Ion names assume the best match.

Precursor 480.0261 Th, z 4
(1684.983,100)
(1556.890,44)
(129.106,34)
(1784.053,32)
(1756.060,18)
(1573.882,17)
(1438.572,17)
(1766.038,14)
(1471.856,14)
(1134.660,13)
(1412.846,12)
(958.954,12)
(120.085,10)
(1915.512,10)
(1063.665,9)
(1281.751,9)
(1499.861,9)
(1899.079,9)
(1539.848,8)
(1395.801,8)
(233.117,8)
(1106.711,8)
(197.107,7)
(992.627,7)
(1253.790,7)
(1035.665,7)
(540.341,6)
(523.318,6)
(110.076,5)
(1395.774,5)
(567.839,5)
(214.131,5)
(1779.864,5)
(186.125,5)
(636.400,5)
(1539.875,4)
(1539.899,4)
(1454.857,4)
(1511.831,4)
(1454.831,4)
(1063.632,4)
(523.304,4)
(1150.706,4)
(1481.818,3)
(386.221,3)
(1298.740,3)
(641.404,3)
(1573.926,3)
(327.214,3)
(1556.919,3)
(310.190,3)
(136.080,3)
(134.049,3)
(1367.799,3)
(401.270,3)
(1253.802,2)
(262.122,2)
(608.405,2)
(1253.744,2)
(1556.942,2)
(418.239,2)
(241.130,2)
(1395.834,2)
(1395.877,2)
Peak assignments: 134.049 = y1, 186.125 = int GK, 197.107 = b2-NH3, 214.131 = b2, 233.117 = y2, 262.122 = int FN, 310.190 = b3-NH3, 327.214 = b3, 418.239 = y4, 523.304 = b5-NH3, 540.341 = b5, 567.839 = b11-NH3++, 636.400 = b6-NH3, 641.404 = b12-NH3++, 992.627 = b9-NH3, 1063.632 = b10-NH3, 1134.660 = b11-NH3, 1281.751 = b12-NH3, 1395.801 = b13-NH3, 1412.846 = b13, 1471.856 = a14, 1481.818 = b14-H2O, 1499.861 = b14, 1539.848 = b15-NH3, 1556.890 = b15, 1573.882 = y15-NH3, 1684.983 = b16, 1756.060 = a17, 1766.038 = b17-H2O, 1784.053 = b17
Assignment: GRIGRLVTRAAFNSGKVD - 0.99
Formula: C82H141N29O24
Intensity explained: 65%
Backbone bonds with an ion: 8 of 17
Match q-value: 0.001
Source protein: Glyceraldehyde-3-phosphate dehydrogenase (GAPDH, P04406)
Taxon: Homo sapiens
Residues whose order the peaks leave open: G1-R2, G4-R5, L6-N13

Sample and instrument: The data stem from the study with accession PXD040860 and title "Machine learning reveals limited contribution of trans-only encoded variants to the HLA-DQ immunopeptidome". Material from Homo sapiens was analysed. HLA-DQ-bound peptides were purified with an HLA-DQ-specific antibody from 16 HLA-homozygous B lymphoblastoid cell lines covering 14 frequent HLA-DQ molecules. The data were used to train and evaluate a peptide presentation predictor and to test whether trans-only HLA-DQ alpha/beta variants contribute to the HLA-DQ immunopeptidome. Each cell line's eluate was fractionated by reversed-phase HPLC, and each fraction was run separately. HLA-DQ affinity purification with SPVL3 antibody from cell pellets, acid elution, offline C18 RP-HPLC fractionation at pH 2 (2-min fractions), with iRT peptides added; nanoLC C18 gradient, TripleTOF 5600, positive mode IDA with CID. Peptides analyzed as is, no protease digest. Source instrument: TripleTOF 5600.